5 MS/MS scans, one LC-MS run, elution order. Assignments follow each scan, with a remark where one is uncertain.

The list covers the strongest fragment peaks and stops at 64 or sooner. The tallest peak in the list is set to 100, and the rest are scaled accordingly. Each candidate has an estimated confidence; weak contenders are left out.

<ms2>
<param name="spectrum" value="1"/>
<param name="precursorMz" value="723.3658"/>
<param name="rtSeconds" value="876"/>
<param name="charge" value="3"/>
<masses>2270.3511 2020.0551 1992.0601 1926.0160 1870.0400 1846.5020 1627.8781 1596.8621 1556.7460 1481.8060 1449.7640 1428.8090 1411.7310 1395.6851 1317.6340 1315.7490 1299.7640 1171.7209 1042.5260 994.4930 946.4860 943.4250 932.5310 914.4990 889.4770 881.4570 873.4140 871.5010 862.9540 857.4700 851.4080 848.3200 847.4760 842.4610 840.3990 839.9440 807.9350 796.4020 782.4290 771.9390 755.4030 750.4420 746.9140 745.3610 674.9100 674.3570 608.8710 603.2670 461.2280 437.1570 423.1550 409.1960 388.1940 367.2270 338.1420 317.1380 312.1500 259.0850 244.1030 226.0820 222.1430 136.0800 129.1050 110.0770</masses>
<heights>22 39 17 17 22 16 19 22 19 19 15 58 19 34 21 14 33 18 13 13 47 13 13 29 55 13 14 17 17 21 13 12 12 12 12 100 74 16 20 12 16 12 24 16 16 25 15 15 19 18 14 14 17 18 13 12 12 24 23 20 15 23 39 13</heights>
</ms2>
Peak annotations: 1596.8621 is b14 | 782.4290 is y6 | 409.1960 is b4 | 881.4570 is y7 | 312.1500 is b3
Leading candidate: PVDPSTVWYQNVLPYYLN, 60% or GAPPLGYGAPPAGYGAPPLGYGAP, 10%

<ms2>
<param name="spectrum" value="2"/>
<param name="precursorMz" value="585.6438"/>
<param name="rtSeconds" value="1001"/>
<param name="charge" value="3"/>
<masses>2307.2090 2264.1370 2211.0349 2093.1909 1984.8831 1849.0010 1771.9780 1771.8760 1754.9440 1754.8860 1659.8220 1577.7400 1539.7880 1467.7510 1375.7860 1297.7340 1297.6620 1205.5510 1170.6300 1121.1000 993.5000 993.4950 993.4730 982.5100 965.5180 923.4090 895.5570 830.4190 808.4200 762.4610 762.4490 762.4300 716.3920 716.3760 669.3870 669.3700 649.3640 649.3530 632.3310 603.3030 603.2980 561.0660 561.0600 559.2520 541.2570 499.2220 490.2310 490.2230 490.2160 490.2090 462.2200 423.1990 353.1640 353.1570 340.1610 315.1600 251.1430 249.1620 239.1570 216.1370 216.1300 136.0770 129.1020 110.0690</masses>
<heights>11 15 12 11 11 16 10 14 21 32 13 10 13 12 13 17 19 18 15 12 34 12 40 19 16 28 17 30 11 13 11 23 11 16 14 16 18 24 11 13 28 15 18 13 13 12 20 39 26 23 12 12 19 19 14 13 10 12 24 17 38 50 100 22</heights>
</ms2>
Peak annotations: 136.0770 is immonium Y | 216.1300 is y4-17(2+) | 830.4190 is b7 | 603.2980 is b5 | 490.2160 is b4 | 649.3530 is y6 | 762.4300 is y7 | 110.0690 is immonium H | 353.1570 is b3 | 716.3760 is b6 | 315.1600 is LNS internal | 1539.7880 is y13 | 462.2200 is a4 | 993.4950 is b8 | 632.3310 is y6-17
Leading candidate: NTHHILNYLNSLSKT, 98%
Theoretical neutral mass: 1753.9111 Da | Precursor mass error: -0.9 ppm | Explained intensity: 27% | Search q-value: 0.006 | Protein's organism: Homo sapiens

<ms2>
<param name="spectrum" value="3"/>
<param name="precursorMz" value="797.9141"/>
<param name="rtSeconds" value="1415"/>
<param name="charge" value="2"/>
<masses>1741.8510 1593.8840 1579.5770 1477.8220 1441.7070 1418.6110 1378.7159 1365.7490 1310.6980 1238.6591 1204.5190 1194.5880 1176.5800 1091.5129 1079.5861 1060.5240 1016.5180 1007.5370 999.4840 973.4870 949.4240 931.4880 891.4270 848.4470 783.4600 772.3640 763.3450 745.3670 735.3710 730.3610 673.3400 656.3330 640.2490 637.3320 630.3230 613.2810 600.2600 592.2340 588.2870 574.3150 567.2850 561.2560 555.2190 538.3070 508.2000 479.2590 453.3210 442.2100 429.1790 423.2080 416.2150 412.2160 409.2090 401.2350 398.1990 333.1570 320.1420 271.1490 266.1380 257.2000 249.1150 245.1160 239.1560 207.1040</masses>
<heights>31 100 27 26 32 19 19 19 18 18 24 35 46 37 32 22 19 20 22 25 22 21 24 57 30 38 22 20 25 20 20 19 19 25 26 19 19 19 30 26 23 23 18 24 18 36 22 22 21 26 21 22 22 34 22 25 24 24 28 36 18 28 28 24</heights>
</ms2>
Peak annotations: 848.4470 is b8 | 1176.5800 is b11-18 | 1194.5880 is b11 | 401.2350 is y4 | 588.2870 is b6 | 637.3320 is b12-18(2+) | 735.3710 is b7 | 398.1990 is NPSV internal | 931.4880 is b9-18 | 416.2150 is b8-17(2+) | 730.3610 is y7-17 | 1007.5370 is y9 | 1378.7159 is b13
Leading candidate: VGTKSDFITMNPSVV, 85%
Theoretical neutral mass: 1593.8072 Da | Precursor mass error: +4.0 ppm | Explained intensity: 22% | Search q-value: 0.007 | Protein's organism: Homo sapiens

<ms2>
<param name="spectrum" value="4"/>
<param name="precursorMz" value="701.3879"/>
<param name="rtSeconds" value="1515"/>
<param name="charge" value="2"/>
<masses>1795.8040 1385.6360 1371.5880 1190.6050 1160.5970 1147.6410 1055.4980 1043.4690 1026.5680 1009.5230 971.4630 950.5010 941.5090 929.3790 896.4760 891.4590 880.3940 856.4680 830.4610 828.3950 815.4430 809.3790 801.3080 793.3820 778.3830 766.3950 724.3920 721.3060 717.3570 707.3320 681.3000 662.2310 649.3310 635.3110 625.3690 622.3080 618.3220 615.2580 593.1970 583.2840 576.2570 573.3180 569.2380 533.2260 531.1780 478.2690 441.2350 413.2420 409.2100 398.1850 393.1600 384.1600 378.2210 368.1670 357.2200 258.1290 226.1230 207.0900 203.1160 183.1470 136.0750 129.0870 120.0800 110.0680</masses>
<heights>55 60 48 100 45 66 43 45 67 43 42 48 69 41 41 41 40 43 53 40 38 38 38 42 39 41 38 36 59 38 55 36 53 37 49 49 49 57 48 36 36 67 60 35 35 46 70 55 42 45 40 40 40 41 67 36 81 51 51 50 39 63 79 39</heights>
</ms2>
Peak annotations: -
Leading candidate: no confident match

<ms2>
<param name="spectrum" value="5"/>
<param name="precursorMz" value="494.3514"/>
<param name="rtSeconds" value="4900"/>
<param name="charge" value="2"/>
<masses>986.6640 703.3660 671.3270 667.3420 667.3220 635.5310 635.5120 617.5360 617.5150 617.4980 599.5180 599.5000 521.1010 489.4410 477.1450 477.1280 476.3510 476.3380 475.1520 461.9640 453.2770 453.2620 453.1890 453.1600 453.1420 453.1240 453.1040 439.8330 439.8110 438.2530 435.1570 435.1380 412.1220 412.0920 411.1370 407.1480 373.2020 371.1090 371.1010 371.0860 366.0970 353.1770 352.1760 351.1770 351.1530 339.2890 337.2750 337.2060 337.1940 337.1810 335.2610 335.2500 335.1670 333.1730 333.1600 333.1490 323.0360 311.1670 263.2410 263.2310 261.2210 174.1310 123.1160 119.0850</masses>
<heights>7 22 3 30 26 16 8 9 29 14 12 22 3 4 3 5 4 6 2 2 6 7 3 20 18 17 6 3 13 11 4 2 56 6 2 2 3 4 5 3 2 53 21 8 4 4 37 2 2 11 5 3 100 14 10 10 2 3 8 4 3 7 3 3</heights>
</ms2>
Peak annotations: -
Leading candidate: no peptide assigned

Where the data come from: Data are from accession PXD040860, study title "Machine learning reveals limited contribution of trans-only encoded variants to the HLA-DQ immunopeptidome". Species sampled: Homo sapiens. Recorded for this sample: run type: fraction series; strain: IHW09013; material: HLA-homozygous B lymphoblastoid cells; medium: RPMI with 15% fetal bovine serum and sodium pyruvate; extract: HLA-DQ-bound peptides (SPVL3 antibody affinity eluate); fraction: RP-HPLC fraction 22. Digestion enzyme: none used. MS/MS acquired on TripleTOF 5600.